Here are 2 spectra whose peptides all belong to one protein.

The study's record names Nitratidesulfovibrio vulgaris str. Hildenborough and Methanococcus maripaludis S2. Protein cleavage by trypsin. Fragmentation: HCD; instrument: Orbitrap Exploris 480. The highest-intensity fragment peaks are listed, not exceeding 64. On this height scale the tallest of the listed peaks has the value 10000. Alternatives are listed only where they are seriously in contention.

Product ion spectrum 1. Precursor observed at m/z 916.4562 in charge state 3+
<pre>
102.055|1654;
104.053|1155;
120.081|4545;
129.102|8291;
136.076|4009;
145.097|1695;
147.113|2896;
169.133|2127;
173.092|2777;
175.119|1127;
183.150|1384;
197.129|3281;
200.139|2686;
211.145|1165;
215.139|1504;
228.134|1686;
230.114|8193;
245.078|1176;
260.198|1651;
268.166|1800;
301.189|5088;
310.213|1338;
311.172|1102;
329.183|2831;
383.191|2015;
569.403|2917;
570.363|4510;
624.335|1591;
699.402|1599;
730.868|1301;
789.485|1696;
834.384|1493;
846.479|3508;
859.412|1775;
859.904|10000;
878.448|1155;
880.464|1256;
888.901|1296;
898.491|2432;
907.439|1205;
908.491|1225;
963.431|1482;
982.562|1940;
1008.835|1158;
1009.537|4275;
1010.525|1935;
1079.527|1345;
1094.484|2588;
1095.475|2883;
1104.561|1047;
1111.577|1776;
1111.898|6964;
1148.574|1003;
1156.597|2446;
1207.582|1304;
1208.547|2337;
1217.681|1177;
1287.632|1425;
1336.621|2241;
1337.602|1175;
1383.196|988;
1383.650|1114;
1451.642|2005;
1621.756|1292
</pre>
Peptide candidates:
1) NITKPSVLEFSDEMFYFEPVNIK, 0.90
Interpreted peaks:
  102.055 imm. E
  104.053 imm. M
  120.081 imm. F
  129.102 y1-H2O
  136.076 imm. Y
  147.113 y1
  200.139 a2
  228.134 b2
  260.198 y2
  301.189 a3
  311.172 b3-H2O
  329.183 b3
  570.363 y5
  624.335 b6-NH3
  699.402 y6
  730.868 b13++
  846.479 y7
  878.448 y22+++
  982.562 b9
  1009.537 y8
  1156.597 y9
  1287.632 y10

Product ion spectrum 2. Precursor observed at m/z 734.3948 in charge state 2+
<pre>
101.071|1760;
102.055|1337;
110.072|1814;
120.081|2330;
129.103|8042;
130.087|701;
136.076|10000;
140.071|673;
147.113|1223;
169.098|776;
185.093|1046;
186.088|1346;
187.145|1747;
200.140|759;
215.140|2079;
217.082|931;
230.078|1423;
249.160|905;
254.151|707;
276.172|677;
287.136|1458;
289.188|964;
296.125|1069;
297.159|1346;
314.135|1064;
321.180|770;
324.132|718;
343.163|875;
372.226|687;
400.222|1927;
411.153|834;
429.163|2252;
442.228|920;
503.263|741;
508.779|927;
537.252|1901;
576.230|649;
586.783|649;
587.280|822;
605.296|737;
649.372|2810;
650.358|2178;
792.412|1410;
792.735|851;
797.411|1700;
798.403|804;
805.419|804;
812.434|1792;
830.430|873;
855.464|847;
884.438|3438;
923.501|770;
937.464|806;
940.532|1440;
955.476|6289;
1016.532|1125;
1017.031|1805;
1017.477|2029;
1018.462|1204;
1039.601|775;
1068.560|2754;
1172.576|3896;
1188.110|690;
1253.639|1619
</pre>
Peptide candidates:
1) LTGQIASFISESSK, 0.99
Interpreted peaks:
  101.071 imm. Q
  102.055 imm. E
  120.081 imm. F
  129.103 y1-H2O
  130.087 y1-NH3
  147.113 y1
  187.145 a2
  215.140 b2
  254.151 b3-H2O
  287.136 int. TGQ
  321.180 y3
  372.226 a4
  400.222 b4
  537.252 y5
  797.411 y7
  884.438 y8
  937.464 y9-H2O
  955.476 y9
  1068.560 y10
  1253.639 y12

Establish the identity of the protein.
Rhodanese-like (MMP0900, Q6LYT7, Methanococcus maripaludis).

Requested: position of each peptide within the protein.
LTGQIASFISESSK (40-53), NITKPSVLEFSDEMFYFEPVNIK (54-76).

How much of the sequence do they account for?
The peptides cover 37 of the 217 residues, i.e. 17%.